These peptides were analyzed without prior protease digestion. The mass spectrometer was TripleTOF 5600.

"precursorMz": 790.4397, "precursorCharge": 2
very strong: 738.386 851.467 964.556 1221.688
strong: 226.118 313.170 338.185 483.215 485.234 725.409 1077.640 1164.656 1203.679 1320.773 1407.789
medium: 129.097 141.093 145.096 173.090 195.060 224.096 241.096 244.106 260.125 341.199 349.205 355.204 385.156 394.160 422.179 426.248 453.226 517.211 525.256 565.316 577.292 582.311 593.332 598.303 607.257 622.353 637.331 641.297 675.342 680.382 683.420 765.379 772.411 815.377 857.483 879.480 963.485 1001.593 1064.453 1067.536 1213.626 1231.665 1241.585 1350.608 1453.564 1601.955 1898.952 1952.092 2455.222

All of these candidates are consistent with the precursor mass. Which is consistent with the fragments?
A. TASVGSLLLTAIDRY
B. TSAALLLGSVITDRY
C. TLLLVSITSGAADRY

A, namely TASVGSLLLTAIDRY. In terms of matched b and y ions, the counts are 13 for A, 4 for B and 2 for C.

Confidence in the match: confident, 99%
Marked peaks:
a2	145.096
b2	173.090
b3	260.125
y2	338.185
y7^2+	426.248
b6-H2O	485.234
y5	637.331
y6	738.386
y7	851.467
y8	964.556
y9	1077.640
y10	1164.656
y11-H2O	1203.679
y11	1221.688
y12	1320.773
y13	1407.789